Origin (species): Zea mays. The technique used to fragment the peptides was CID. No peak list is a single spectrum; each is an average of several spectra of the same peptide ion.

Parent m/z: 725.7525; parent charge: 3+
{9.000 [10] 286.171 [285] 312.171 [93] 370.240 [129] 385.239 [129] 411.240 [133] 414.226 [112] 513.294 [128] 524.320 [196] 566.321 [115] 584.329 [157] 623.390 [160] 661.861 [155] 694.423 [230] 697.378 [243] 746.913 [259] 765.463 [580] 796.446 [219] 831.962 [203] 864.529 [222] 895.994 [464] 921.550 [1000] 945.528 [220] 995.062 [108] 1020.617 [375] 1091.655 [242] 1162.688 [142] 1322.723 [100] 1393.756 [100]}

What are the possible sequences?
SVVVGAAVVAC[Carbamidomethyl]AAVGVAAVLVHR (firm, 99%)

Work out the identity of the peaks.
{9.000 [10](?) 286.171 [285](b3) 312.171 [93](y2) 370.240 [129](?) 385.239 [129](b4) 411.240 [133](y3) 414.226 [112](?) 513.294 [128](b6) 524.320 [196](y4) 566.321 [115](b7-18) 584.329 [157](b7) 623.390 [160](y5) 661.861 [155](y13(2+)) 694.423 [230](y6) 697.378 [243](y14(2+)) 746.913 [259](y15(2+)) 765.463 [580](y7) 796.446 [219](y16(2+)) 831.962 [203](y17(2+)) 864.529 [222](y8) 895.994 [464](y19(2+)) 921.550 [1000](y9) 945.528 [220](y20(2+)) 995.062 [108](y21(2+)) 1020.617 [375](y10) 1091.655 [242](y11) 1162.688 [142](y12) 1322.723 [100](y13) 1393.756 [100](y14)}

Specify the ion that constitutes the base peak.
m/z 921.550 is identified as y9, representing the last 9 residues (GVAAVLVHR), charge 1+.

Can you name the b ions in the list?
b3, b4, b6 and b7.

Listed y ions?
y2, y3, y4, y5, y6, y7, y8, y9, y10, y11, y12, y13, y14, y15, y16, y17, y19, y20 and y21.